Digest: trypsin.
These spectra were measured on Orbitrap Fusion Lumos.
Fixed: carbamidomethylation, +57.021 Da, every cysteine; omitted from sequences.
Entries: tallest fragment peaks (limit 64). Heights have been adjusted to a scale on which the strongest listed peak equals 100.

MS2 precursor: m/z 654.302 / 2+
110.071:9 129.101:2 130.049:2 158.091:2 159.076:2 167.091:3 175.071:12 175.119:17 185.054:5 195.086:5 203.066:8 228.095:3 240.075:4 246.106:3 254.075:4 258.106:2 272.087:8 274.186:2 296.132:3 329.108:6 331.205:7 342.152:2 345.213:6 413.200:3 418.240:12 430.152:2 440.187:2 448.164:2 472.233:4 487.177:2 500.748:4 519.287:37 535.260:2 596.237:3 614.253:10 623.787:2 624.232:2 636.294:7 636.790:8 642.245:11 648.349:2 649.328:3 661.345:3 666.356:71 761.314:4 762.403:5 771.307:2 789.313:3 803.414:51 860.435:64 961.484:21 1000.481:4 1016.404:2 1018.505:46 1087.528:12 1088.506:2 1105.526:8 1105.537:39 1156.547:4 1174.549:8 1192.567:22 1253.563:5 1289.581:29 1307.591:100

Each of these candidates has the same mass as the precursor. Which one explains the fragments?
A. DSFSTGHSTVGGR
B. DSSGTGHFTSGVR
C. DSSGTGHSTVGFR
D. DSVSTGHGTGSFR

Candidate B. Matches among the b and y ions: 4 for A, 16 for B, 11 for C and 4 for D.

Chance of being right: 0.99
Explained peaks:
- imm. H, 110.071
- y1-NH3, 158.091
- internal GT, 159.076
- internal GH-CO, 167.091
- a2, 175.071
- y1, 175.119
- b2-H2O, 185.054
- internal GH, 195.086
- b2, 203.066
- internal SGT-H2O, 228.095
- internal SGT, 246.106
- b3-H2O, 272.087
- y2, 274.186
- internal TGH, 296.132
- b4-H2O, 329.108
- y3, 331.205
- internal GHF, 342.152
- y4, 418.240
- b5-H2O, 430.152
- b5, 448.164
- b6-H2O, 487.177
- y10-H2O++, 500.748
- y5, 519.287
- a7, 614.253
- b7-H2O, 624.232
- b7, 642.245
- y6-H2O, 648.349
- y6-NH3, 649.328
- y6, 666.356
- b8-H2O, 771.307
- b8, 789.313
- y7, 803.414
- y8, 860.435
- y9, 961.484
- b11-H2O, 1016.404
- y10, 1018.505
- y11-H2O, 1087.528
- y11-NH3, 1088.506
- y11, 1105.537
- y12-H2O, 1174.549
- y12, 1192.567
- precursor, 1307.591